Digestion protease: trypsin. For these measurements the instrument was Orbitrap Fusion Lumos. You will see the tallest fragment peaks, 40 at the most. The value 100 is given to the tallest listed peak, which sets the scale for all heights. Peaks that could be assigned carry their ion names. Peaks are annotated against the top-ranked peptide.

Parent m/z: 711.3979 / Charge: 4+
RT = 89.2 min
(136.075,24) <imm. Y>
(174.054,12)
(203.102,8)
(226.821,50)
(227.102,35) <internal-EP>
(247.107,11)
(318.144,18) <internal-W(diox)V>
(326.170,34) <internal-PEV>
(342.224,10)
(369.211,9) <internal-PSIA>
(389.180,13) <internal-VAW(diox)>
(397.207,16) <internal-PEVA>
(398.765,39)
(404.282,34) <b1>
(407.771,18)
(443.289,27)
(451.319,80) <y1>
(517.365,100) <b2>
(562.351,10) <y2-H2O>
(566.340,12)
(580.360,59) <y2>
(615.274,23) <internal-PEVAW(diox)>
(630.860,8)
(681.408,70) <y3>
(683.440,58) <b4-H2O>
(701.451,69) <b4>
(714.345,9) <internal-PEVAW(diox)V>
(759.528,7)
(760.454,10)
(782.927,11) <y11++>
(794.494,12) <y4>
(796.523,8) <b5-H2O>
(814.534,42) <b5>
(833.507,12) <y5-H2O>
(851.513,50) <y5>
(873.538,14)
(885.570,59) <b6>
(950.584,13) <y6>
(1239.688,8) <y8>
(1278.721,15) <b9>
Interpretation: (tmtpro)-VIPSIAYTEPEVAW(diox)VGLTEK(tmtpro) (very likely)
Modifications: a TMTpro tag on the N-terminus, dioxidation on W14 and a TMTpro tag on K20
Elemental formula: C119[13C]14H210N24[15N]4O39
Error: -1.3 ppm
Bonds covered: 13 of 19
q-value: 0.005